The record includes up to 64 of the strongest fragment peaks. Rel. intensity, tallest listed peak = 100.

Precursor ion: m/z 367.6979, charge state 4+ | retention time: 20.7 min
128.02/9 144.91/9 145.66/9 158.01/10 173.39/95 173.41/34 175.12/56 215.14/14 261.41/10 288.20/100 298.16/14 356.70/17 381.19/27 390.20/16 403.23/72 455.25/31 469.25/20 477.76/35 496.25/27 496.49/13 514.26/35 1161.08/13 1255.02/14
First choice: LEHKPQGFQDLR (confidence 0.90)
Mods: none | Molecular formula: C65H102N20O19 | Monoisotopic mass: 1466.7630 Da | Mass error: -0.4 ppm | Share of listed intensity explained: 44% | Bond coverage: 4 of 11 | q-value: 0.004 | Protein: Protease 2 (ptrB, A0A0D8FYJ7) | Position in protein: 534-545 | Species: Ferrimicrobium acidiphilum
Peaks accounted for: 175.12 y1 | 215.14 a2 | 288.20 y2 | 403.23 y3 | 469.25 b8^2 | 514.26 y4-17

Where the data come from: The specimen is from Ferrimicrobium acidiphilum DSM 19497. Recorded for this sample: run type: fraction series; strain: DSM 19497; material: cells; fraction: basic reverse phase fraction 07. Peptides were generated by digestion with trypsin. Instrument: Orbitrap Fusion (fragmentation by HCD).